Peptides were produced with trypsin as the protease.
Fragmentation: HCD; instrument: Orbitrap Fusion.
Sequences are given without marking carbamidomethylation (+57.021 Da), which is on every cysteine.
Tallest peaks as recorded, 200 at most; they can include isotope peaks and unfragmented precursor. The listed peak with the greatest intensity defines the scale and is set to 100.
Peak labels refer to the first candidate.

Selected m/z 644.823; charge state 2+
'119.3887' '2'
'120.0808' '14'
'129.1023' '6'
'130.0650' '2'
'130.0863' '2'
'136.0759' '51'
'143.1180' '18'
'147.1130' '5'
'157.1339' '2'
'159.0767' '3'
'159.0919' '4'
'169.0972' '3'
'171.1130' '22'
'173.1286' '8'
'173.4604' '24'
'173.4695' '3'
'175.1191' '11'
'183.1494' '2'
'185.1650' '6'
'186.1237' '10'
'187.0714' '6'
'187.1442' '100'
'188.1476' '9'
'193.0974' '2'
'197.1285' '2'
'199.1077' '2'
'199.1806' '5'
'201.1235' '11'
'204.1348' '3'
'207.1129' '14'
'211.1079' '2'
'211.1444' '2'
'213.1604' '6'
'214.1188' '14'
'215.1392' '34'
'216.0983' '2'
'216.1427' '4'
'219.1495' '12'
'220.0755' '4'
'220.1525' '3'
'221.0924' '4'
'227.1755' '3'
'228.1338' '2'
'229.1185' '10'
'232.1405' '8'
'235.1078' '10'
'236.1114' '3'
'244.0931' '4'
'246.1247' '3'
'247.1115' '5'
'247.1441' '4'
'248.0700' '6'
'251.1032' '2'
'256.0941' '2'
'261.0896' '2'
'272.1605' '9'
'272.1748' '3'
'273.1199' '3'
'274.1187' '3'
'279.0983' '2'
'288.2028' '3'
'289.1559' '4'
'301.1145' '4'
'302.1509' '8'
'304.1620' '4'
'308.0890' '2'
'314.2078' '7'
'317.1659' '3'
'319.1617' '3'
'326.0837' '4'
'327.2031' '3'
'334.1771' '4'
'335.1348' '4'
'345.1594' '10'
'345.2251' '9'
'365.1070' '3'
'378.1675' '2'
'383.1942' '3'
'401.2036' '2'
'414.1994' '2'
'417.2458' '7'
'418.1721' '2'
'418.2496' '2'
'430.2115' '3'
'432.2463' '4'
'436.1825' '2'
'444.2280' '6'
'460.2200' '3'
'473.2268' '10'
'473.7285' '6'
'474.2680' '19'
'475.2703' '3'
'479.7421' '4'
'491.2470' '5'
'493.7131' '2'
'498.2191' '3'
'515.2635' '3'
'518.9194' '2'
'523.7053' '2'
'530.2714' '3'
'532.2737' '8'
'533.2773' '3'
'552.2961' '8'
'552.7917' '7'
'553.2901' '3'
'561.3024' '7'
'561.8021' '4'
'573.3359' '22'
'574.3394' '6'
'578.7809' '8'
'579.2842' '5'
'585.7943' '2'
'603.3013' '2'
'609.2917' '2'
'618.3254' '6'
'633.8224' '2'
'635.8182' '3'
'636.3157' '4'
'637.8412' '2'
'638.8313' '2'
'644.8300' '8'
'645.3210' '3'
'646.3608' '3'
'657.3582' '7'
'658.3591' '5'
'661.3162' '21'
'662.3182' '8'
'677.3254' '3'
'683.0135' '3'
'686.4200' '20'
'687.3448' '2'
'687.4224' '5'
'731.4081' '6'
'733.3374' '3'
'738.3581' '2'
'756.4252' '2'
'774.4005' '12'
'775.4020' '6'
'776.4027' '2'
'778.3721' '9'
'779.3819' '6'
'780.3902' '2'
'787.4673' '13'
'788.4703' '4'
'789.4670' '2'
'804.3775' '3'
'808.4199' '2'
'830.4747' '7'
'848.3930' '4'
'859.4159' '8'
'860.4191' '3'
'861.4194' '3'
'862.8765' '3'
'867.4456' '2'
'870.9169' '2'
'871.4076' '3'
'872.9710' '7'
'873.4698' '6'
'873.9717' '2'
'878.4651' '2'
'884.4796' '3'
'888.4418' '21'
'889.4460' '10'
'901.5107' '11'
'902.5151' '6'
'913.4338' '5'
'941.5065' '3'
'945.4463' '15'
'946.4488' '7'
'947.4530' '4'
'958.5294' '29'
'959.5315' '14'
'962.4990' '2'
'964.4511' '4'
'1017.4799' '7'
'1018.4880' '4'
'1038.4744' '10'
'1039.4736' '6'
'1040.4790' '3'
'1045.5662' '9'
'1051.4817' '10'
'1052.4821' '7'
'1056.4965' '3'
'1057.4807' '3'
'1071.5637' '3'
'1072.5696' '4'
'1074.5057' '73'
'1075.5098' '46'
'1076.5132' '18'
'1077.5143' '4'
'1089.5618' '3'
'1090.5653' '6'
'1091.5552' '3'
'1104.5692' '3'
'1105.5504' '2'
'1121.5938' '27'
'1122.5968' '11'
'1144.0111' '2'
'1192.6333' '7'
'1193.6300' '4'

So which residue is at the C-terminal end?
Residue: arginine (R).

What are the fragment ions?
y1 +R 175.1191
y2 +E 304.1620
y3 +L 417.2458
y4 +D 532.2737
y5 +E 661.3162
y6 +L 774.4005
y7 +N 888.4418
y8 +E 1017.4799
y9 +G 1074.5057
b2 +TL 215.1392
b3 +G 272.1605
b4 +E 401.2036
y9-18 1056.4965
y9-17 1057.4807
b2-18 197.1285
b4-18 383.1942
b5-17 498.2191
a2 187.1442
precursor-18^2 635.8182
precursor-17^2 636.3157
int. GEN 301.1145
int. LGEN 414.1994
a2+i 188.1476
b2+i 216.1427
y3+i 418.2496
y4+i 533.2773
y5+i 662.3182
y6+i 775.4020
y6+2i 776.4027
y7+i 889.4460
y8+i 1018.4880
y9+i 1075.5098
y9+2i 1076.5132
y9+3i 1077.5143

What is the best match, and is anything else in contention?
TLGENLEDLER
How sure: near certain

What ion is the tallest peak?
The identity of the m/z 187.1442 peak is a2: the first 2 residues (TL), charge 1+, minus CO.

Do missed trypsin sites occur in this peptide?
Zero.

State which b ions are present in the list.
b2, b3 and b4.

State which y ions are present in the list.
y1, y2, y3, y4, y5, y6, y7, y8 and y9.